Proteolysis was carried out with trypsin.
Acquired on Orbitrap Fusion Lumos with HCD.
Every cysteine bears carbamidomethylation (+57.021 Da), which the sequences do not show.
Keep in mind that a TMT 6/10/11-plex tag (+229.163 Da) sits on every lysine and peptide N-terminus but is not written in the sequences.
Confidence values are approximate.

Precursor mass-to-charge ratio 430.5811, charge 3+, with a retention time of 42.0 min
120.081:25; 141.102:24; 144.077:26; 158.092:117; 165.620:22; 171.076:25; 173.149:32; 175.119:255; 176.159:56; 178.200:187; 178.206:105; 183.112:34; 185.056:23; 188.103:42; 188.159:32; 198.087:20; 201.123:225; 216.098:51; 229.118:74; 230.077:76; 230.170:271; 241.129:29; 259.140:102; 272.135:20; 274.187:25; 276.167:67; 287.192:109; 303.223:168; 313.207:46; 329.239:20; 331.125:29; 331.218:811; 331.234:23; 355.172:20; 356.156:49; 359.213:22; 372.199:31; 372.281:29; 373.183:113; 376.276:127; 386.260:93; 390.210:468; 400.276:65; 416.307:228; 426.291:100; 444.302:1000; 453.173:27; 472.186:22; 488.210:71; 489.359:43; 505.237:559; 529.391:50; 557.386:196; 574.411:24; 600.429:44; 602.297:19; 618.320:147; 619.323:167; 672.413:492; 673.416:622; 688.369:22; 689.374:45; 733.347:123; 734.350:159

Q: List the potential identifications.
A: TLLDIDNTR - confident

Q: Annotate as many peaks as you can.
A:
158.092  y(1)-NH3
175.119  y(1)
188.103  int(NT-CO)
198.087  int(NT-H2O)
201.123  int(LD-CO)
216.098  int(NT)
229.118  int(LD)
230.077  int(DN)
230.170  cleaved tag
259.140  y(2)-NH3
276.167  y(2)
303.223  a(1)
331.125  int(DNT)
331.218  b(1)
372.199  y(3)-H2O
373.183  y(3)-NH3
390.210  y(3)
416.307  a(2)
426.291  b(2)-H2O
444.302  b(2)
488.210  y(4)-NH3
505.237  y(4)
529.391  a(3)
557.386  b(3)
618.320  y(5)
672.413  b(4)
733.347  y(6)

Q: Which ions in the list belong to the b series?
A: b1, b2, b3 and b4.

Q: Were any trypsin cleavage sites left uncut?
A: None were missed.

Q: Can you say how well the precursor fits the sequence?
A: The m/z calculates to 430.5803, so the error is +1.9 ppm.

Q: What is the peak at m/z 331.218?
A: The ion at m/z 331.218 is b(1), corresponding to the first residue (T), charge 1+.